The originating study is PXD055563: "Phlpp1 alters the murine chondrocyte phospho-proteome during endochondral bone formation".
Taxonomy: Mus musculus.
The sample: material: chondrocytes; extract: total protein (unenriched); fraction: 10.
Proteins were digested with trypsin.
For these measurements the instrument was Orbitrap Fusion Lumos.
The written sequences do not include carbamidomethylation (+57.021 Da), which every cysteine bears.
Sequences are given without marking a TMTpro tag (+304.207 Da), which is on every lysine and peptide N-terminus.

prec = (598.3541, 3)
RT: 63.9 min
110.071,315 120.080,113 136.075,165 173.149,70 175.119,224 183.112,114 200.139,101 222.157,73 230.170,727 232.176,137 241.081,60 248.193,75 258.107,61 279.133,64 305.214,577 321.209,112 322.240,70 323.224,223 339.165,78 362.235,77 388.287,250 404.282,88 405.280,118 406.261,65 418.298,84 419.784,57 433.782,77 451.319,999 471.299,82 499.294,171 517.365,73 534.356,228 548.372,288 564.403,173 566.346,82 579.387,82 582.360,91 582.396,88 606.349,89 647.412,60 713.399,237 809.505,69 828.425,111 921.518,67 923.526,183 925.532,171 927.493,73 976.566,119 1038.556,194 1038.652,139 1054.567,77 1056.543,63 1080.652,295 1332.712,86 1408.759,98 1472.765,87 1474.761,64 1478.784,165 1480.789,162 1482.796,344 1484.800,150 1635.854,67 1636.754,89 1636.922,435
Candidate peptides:
#1 KEVDMMK (confidence 0.98)
Modified residues: only the fixed ones | Calculated mass: 1792.0408 Da | Cleavages seen: 6 of 6 | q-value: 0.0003 | Protein match: N(G),N(G)-dimethylarginine dimethylaminohydrolase 1 (Ddah1, Q9CWS0) | Position in protein: 100-106 | Order not fixed by the main ion series: none
Explained peaks: 451.319 = y1 | 582.360 = y2 | 713.399 = y3 | 828.425 = y4 | 927.493 = y5 | 1056.543 = y6 | 433.782 = b2++ | 1080.652 = b4 | 606.349 = b5++ | 305.214 = tag ion